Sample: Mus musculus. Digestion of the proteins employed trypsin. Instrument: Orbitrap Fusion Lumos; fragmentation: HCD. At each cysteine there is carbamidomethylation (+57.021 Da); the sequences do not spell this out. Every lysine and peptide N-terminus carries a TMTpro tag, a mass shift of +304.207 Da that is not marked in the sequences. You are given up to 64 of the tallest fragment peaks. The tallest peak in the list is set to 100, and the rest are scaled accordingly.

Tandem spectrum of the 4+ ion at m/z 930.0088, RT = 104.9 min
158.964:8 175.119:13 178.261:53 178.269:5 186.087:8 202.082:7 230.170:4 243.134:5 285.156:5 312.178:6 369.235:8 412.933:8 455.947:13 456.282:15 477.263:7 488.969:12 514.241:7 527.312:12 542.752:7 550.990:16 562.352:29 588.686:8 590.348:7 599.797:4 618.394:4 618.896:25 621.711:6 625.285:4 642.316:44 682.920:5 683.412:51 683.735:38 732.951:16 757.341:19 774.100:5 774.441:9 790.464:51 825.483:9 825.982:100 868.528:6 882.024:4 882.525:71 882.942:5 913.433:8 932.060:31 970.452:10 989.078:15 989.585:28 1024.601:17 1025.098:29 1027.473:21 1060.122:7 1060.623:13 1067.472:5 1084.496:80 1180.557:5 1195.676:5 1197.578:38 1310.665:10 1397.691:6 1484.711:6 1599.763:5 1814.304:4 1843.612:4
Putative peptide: GDITKLEVDAIVNAANSSLLGGGGVDGCIHR
Match confidence: 99%
Precursor error: +6.7 ppm
Bond coverage: 24 of 30
Source protein: ADP-ribose glycohydrolase MACROD1 (Macrod1, Q922B1)
Position in protein: 157-187
Species: Mus musculus
Observed mass: 3716.006 Da
Residues whose order the peaks leave open: G1-D2, T4-K5, N16-S17, G24-V25, G27-I29
Marked peaks: 175.119 -> y1, 186.087 -> int(NA), 202.082 -> int(NS), 243.134 -> int(LE), 285.156 -> int(VNA), 312.178 -> y2, 477.263 -> b2, 514.241 -> y10++, 542.752 -> y11++, 562.352 -> b5++, 590.348 -> b3, 618.896 -> b6++, 625.285 -> y5-NH3, 642.316 -> y5, 683.412 -> b7++, 732.951 -> b8++, 757.341 -> y6, 790.464 -> b9++, 825.982 -> b10++, 882.525 -> b11++, 913.433 -> y8, 932.060 -> b12++, 970.452 -> y9, 989.078 -> b13++, 989.585 -> b13++ isotope, 1024.601 -> b14++, 1025.098 -> b14++ isotope, 1027.473 -> y10, 1060.122 -> b15++, 1060.623 -> b15++ isotope, 1067.472 -> y11-NH3, 1084.496 -> y11, 1180.557 -> y12-NH3, 1197.578 -> y12, 1310.665 -> y13, 1397.691 -> y14